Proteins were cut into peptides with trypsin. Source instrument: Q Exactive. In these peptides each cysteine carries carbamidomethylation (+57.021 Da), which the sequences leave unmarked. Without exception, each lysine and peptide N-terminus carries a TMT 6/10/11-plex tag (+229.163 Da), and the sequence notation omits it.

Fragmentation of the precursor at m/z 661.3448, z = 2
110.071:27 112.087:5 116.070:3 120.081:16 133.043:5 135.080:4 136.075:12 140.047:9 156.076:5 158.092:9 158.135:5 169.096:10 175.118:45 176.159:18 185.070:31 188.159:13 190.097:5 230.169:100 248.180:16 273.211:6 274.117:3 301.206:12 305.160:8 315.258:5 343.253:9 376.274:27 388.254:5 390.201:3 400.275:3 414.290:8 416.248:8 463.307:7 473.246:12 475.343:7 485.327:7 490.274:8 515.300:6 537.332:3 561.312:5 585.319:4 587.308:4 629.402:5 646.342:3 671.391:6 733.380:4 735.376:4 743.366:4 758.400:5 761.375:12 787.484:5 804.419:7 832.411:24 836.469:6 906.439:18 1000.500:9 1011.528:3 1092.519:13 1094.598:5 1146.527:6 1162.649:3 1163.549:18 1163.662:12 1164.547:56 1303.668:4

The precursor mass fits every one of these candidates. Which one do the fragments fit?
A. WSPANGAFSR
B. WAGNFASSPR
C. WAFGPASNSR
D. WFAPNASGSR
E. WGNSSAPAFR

E; WGNSSAPAFR. The counts of b and y ions that match are 3 for A, 3 for B, 3 for C, 3 for D and 10 for E.

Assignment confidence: secure, 99%
Fragment ions:
ion	m/z
imm(R-NH3)	112.087
imm(F)	120.081
y1-NH3	158.092
y1	175.118
cleaved tag	230.169
y2-NH3	305.160
a1	388.254
b1	416.248
y4-NH3	473.246
y4	490.274
y5	561.312
b3	587.308
a5	733.380
y7	735.376
b5-H2O	743.366
b5	761.375
a6	804.419
b6	832.411
y9	906.439
b8	1000.500